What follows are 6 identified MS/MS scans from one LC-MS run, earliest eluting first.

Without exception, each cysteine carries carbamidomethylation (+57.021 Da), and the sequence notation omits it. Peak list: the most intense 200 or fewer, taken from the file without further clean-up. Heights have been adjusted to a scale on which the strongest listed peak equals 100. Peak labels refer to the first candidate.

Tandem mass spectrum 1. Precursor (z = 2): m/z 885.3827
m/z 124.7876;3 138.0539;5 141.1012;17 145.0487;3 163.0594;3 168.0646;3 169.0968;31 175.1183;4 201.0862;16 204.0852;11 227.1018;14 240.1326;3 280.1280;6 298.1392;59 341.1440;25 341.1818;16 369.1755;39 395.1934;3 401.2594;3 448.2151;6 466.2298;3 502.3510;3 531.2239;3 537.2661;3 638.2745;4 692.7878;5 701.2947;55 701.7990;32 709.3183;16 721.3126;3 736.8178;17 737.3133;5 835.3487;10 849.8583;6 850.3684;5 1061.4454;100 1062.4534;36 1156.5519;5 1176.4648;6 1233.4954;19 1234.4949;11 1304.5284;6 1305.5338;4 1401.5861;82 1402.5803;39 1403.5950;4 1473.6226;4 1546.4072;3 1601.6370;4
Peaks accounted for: [(175.12, "y1 +R"), (448.22, "y4 +SGE"), (721.31, "y7 +SGE"), (835.35, "y8 +N"), (1061.45, "y10 +PE"), (531.22, "y10++"), (1176.46, "y11 +D"), (1233.50, "y12 +G"), (1304.53, "y13 +A"), (1401.59, "y14 +P"), (701.29, "y14++"), (736.82, "y15++ +A"), (1601.64, "y16 +E"), (849.86, "y17++ +P"), (169.10, "b2 +AP"), (298.14, "b3 +E"), (369.18, "b4 +A"), (466.23, "b5 +P"), (537.27, "b6 +A"), (709.32, "b8 +GD"), (692.79, "y14-NH3++"), (280.13, "b3-H2O"), (141.10, "a2"), (341.18, "a4"), (201.09, "internal EA"), (227.10, "internal PE"), (240.13, "internal APA"), (341.14, "internal PEN"), (395.19, "internal PEAP"), (701.80, "y14++ isotope"), (737.31, "y15++ isotope"), (1062.45, "y10 isotope"), (1234.49, "y12 isotope"), (1305.53, "y13 isotope"), (1402.58, "y14 isotope"), (1403.60, "y14 2nd isotope")]
Top candidate: APEAPAGDPENSGESGER, 99%
Elemental formula: C70H108N22O32 | Mass error: +0.5 ppm | Share of listed intensity explained: 93% | Organism: Toxoplasma gondii

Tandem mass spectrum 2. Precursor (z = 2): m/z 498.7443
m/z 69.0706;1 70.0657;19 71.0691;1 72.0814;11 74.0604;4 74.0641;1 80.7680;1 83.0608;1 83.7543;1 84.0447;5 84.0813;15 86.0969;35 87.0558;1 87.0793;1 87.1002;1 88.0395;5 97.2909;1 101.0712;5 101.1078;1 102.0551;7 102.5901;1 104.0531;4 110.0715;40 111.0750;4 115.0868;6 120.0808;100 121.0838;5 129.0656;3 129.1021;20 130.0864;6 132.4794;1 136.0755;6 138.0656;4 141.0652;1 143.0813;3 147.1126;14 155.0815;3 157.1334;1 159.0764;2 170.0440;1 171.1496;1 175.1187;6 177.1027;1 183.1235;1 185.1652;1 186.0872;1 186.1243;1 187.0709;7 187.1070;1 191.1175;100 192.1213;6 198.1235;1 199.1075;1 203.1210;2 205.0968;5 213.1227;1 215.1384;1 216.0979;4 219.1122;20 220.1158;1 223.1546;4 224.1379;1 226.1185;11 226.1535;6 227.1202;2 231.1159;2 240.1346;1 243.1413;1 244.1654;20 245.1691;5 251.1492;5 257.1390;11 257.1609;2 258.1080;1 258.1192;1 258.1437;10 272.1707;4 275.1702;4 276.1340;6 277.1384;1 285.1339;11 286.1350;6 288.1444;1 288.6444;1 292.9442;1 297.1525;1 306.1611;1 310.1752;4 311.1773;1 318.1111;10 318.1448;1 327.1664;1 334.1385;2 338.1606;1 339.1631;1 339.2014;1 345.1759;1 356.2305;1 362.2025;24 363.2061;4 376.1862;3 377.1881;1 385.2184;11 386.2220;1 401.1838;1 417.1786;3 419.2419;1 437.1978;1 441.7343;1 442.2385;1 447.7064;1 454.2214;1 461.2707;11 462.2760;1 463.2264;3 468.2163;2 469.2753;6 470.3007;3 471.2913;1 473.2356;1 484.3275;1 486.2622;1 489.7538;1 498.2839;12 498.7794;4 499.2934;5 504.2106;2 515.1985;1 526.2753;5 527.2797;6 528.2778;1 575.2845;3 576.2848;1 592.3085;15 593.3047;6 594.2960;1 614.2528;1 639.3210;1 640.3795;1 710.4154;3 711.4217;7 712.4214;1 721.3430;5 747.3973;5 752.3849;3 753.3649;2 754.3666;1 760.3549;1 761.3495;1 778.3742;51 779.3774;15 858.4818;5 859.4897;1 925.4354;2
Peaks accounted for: [(147.11, "y1 +K"), (275.17, "y2 +Q"), (362.20, "y3 +S"), (461.27, "y4 +V"), (592.31, "y5 +M"), (778.37, "y7 +GE"), (925.44, "y8 +F"), (463.23, "y8++"), (219.11, "b2 +AF"), (276.13, "b3 +G"), (129.10, "y1-H2O"), (130.09, "y1-NH3"), (257.16, "y2-H2O"), (345.18, "y3-NH3"), (575.28, "y5-NH3"), (288.14, "y5-NH3++"), (454.22, "y8-H2O++"), (191.12, "a2"), (159.08, "internal GE-CO"), (177.10, "internal FG-CO"), (187.07, "internal GE"), (187.11, "internal VS"), (203.12, "internal MV-CO"), (205.10, "internal FG"), (216.10, "internal SQ"), (231.12, "internal MV"), (318.11, "internal GEM"), (318.14, "internal MVS"), (334.14, "internal FGE"), (417.18, "internal GEMV"), (72.08, "V immonium"), (84.04, "E-H2O immonium"), (84.08, "K-NH3 immonium"), (101.07, "Q immonium"), (101.11, "K immonium"), (102.06, "E immonium"), (104.05, "M immonium"), (120.08, "F immonium"), (121.08, "F immonium isotope"), (192.12, "a2 isotope"), (220.12, "b2 isotope"), (277.14, "b3 isotope"), (363.21, "y3 isotope"), (462.28, "y4 isotope"), (576.28, "y5-NH3 isotope"), (779.38, "y7 isotope")]
Top candidate: AFGEMVSQK, 99%
Elemental formula: C43H69N11O14S | Mass error: -0.6 ppm | Share of listed intensity explained: 56% | Organism: Toxoplasma gondii

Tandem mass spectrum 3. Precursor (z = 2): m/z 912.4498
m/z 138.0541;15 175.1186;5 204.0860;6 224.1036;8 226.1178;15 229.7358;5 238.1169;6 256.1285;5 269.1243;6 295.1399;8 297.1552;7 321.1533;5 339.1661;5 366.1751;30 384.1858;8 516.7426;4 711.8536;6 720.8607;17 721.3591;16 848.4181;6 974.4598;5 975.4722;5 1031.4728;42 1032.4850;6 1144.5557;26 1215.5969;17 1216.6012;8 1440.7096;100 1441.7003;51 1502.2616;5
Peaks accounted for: [(175.12, "y1 +R"), (974.46, "y8"), (1031.47, "y9 +G"), (1144.56, "y10 +L"), (1215.60, "y11 +A"), (1440.71, "y13 +PQ"), (720.86, "y13++"), (848.42, "y16++ +PSA"), (226.12, "b3 +AGP"), (384.19, "b5 +SA"), (711.85, "y13-H2O++"), (295.14, "b4-H2O"), (366.18, "b5-H2O"), (238.12, "internal PSA-H2O"), (256.13, "internal PSA"), (297.16, "internal APQ"), (721.36, "y13++ isotope"), (1032.49, "y9 isotope"), (1216.60, "y11 isotope")]
Top candidate: AGPSAPQALGSYEYGSLR, 90%
Elemental formula: C80H122N22O27 | Mass error: +0.0 ppm | Share of listed intensity explained: 74% | Organism: Toxoplasma gondii

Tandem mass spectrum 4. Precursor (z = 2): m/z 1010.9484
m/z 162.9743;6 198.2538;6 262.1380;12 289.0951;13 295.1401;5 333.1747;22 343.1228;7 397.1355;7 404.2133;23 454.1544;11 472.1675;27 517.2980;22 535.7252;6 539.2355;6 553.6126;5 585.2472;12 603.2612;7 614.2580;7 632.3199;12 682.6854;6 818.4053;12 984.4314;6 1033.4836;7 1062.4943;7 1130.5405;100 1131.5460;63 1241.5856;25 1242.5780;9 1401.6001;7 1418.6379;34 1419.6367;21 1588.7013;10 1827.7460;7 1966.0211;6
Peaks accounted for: [(262.14, "y2 +DK"), (333.17, "y3 +A"), (404.21, "y4 +A"), (517.30, "y5 +L"), (632.32, "y6 +D"), (818.41, "y7 +W"), (1033.48, "y9 +SQ"), (1130.54, "y10 +P"), (1418.64, "y12 +CQ"), (603.26, "b6"), (1241.59, "y11-NH3"), (1401.60, "y12-NH3"), (472.17, "b5-H2O"), (585.25, "b6-H2O"), (289.10, "internal CQ"), (614.26, "internal PSQWD"), (1131.55, "y10 isotope"), (1242.58, "y11-NH3 isotope"), (1419.64, "y12 isotope")]
Top candidate: ESDTGLCQPSQWDLAADK, 99%
Elemental formula: C84H129N23O33S | Mass error: -1.1 ppm | Share of listed intensity explained: 81% | Organism: Toxoplasma gondii

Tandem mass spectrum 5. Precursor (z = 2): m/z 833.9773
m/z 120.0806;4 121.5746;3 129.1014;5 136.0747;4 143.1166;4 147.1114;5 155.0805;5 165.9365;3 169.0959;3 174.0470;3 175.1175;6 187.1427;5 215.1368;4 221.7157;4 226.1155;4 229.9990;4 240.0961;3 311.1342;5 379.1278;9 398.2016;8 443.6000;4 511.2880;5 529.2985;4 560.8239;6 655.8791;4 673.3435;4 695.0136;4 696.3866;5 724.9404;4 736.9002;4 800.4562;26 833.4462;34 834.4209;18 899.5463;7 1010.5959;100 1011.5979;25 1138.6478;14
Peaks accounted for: [(175.12, "y1 +R"), (800.46, "y7"), (1010.60, "y9 +PL"), (1138.65, "y10 +Q"), (215.14, "b2 +TL"), (529.30, "b6"), (560.82, "y10-H2O++"), (398.20, "b5-H2O"), (511.29, "b6-H2O"), (187.14, "a2"), (226.12, "internal QP"), (1011.60, "y9 isotope")]
Top candidate: TLGSGLQPLPQSLLSR, 90%
Elemental formula: C73H127N21O23 | Mass error: -0.8 ppm | Share of listed intensity explained: 58% | Organism: Toxoplasma gondii

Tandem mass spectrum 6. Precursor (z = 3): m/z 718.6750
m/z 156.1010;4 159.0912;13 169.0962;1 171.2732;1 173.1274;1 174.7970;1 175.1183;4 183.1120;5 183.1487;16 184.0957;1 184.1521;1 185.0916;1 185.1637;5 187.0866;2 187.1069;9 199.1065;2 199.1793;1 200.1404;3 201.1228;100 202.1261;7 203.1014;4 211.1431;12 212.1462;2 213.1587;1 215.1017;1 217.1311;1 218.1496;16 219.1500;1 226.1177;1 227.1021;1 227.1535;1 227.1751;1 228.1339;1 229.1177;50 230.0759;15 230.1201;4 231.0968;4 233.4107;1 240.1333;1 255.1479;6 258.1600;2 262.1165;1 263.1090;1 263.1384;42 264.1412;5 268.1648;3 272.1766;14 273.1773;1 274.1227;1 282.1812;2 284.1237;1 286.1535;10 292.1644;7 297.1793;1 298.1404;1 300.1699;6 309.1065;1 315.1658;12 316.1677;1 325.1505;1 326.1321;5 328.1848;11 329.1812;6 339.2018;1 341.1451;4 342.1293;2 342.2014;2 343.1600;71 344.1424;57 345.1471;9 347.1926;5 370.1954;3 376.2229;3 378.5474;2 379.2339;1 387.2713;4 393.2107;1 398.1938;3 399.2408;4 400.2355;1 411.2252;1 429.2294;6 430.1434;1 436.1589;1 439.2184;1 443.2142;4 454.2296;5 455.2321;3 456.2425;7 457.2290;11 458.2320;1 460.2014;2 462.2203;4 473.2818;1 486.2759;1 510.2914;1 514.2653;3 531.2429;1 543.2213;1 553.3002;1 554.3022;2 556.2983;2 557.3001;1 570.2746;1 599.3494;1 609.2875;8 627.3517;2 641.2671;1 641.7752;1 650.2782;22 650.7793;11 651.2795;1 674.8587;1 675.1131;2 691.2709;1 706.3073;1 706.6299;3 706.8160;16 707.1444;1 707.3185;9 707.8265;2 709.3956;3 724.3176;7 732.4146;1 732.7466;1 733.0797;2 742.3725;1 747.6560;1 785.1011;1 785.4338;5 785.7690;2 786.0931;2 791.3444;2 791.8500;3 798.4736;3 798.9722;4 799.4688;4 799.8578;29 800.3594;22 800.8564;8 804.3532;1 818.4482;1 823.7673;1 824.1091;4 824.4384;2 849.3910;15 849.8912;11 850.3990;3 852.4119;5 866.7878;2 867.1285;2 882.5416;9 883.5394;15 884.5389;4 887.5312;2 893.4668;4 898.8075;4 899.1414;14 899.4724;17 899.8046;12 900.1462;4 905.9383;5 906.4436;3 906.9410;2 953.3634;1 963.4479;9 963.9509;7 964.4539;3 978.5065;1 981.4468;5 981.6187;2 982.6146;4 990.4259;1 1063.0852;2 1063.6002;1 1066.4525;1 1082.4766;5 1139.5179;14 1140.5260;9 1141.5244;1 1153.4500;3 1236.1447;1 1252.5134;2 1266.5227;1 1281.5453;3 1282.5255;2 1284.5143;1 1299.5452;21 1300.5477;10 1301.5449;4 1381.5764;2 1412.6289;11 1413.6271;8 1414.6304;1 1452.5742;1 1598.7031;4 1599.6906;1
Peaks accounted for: [(218.15, "y2 +AK"), (347.19, "y3 +E"), (462.22, "y4 +D"), (609.29, "y5 +F"), (724.32, "y6 +D"), (852.41, "y7 +K"), (981.45, "y8 +E"), (1139.52, "y10 +GT"), (1299.55, "y11 +C"), (650.28, "y11++"), (1412.63, "y12 +L"), (706.82, "y12++"), (1598.70, "y13 +W"), (799.86, "y13++"), (849.39, "y14++ +V"), (905.94, "y15++ +L"), (963.45, "y16++ +D"), (229.12, "b2 +DL"), (344.14, "b3 +D"), (457.23, "b4 +L"), (556.30, "b5 +V"), (742.37, "b6 +W"), (200.14, "y2-H2O"), (329.18, "y3-H2O"), (706.31, "y6-H2O"), (1281.55, "y11-H2O"), (1282.53, "y11-NH3"), (641.27, "y11-H2O++"), (791.34, "y13-NH3++"), (326.13, "b3-H2O"), (439.22, "b4-H2O"), (201.12, "a2"), (185.16, "internal LV-CO"), (203.10, "internal TE-CO"), (213.16, "internal LV"), (231.10, "internal TE"), (258.16, "internal VW-CO"), (272.18, "internal WL-CO"), (274.12, "internal LC"), (286.15, "internal VW"), (300.17, "internal WL"), (328.18, "internal DLV"), (342.20, "internal LDL"), (399.24, "internal LVW"), (460.20, "internal WLC"), (514.27, "internal DLVW"), (159.09, "W immonium"), (202.13, "a2 isotope"), (230.12, "b2 isotope"), (273.18, "internal WL-CO isotope"), (345.15, "b3 isotope"), (458.23, "b4 isotope"), (557.30, "b5 isotope"), (650.78, "y11++ isotope"), (651.28, "y11++ 2nd isotope"), (707.32, "y12++ isotope"), (707.83, "y12++ 2nd isotope"), (800.36, "y13++ isotope"), (800.86, "y13++ 2nd isotope"), (849.89, "y14++ isotope"), (850.40, "y14++ 2nd isotope"), (906.44, "y15++ isotope"), (906.94, "y15++ 2nd isotope"), (963.95, "y16++ isotope"), (964.45, "y16++ 2nd isotope"), (1140.53, "y10 isotope"), (1141.52, "y10 2nd isotope"), (1300.55, "y11 isotope"), (1301.54, "y11 2nd isotope"), (1413.63, "y12 isotope"), (1414.63, "y12 2nd isotope")]
Top candidate: DLDLVWLCGTEKDFDEAK, 99%
Elemental formula: C95H144N22O33S | Mass error: +2.1 ppm | Share of listed intensity explained: 58% | Organism: Toxoplasma gondii

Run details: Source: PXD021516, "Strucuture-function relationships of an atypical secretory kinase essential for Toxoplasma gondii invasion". The sample analysed here came from Toxoplasma gondii GT1. enzyme=trypsin. Mass spectrometer: Q Exactive Plus.